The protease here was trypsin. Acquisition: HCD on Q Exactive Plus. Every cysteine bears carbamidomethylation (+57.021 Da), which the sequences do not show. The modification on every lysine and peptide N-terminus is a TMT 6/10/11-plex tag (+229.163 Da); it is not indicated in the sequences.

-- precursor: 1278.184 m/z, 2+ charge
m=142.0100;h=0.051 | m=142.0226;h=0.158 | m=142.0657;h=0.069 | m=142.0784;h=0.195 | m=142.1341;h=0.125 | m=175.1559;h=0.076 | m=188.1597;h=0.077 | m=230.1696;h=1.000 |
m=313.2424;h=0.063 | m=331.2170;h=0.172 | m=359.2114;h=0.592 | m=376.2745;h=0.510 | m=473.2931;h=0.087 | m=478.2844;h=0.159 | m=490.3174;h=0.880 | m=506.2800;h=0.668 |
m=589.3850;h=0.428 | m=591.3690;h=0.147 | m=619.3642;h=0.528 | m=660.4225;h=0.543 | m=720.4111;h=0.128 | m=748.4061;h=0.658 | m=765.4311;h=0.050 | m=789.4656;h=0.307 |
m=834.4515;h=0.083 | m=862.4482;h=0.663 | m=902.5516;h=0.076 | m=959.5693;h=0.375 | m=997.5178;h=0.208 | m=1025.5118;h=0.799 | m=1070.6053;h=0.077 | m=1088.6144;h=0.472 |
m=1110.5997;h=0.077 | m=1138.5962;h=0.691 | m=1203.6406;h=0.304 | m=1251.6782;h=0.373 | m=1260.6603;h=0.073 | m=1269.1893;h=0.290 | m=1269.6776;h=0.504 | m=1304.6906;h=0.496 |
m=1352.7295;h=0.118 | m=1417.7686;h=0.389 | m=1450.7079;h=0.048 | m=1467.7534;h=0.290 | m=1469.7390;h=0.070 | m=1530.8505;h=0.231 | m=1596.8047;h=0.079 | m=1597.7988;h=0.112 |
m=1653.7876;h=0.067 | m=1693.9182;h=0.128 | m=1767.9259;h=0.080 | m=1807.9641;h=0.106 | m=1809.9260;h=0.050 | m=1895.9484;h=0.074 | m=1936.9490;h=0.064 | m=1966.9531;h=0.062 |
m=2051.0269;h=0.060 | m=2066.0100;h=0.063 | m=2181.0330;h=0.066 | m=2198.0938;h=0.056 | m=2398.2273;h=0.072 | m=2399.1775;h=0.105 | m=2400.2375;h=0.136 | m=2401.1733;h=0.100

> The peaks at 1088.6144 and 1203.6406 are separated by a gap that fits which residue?
The gap equals 115.0262 and corresponds to aspartate (D), which has a residue mass of 115.0269.

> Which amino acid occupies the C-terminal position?
Lysine, symbol K.

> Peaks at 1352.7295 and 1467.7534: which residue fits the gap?
Between the peaks lies a gap of 115.0239, matching aspartate (D), for which the residue mass is 115.0269.

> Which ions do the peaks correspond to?
376.2745,y1 +K
490.3174,y2 +N
589.3850,y3 +V
660.4225,y4 +A
789.4656,y5 +E
902.5516,y6 +L
959.5693,y7 +G
1088.6144,y8 +E
1203.6406,y9 +D
1304.6906,y10 +T
1417.7686,y11 +L
1530.8505,y12 +L
1693.9182,y13 +Y
1807.9641,y14 +N
359.2114,b1 +E
506.2800,b2 +F
619.3642,b3 +L
748.4061,b4 +E
862.4482,b5 +N
1025.5118,b6 +Y
1138.5962,b7 +L
1251.6782,b8 +L
1352.7295,b9 +T
1467.7534,b10 +D
1596.8047,b11 +E
1895.9484,b14 +GLE
473.2931,y2-17
1070.6053,y8-18
331.2170,a1
478.2844,a2
591.3690,a3
720.4111,a4
834.4515,a5
997.5178,a6
1110.5997,a7
1269.6776,prec-17^2
230.1696,cleaved tag
1597.7988,b11 M+1

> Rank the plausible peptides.
EFLENYLLTDEGLEAVNK (almost certain)

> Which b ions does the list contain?
b1, b2, b3, b4, b5, b6, b7, b8, b9, b10, b11 and b14.

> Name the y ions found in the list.
y1, y2, y3, y4, y5, y6, y7, y8, y9, y10, y11, y12, y13 and y14.

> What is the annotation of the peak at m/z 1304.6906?
The peak at m/z 1304.6906 belongs to y10, i.e. the last 10 residues (TDEGLEAVNK), charge 1+.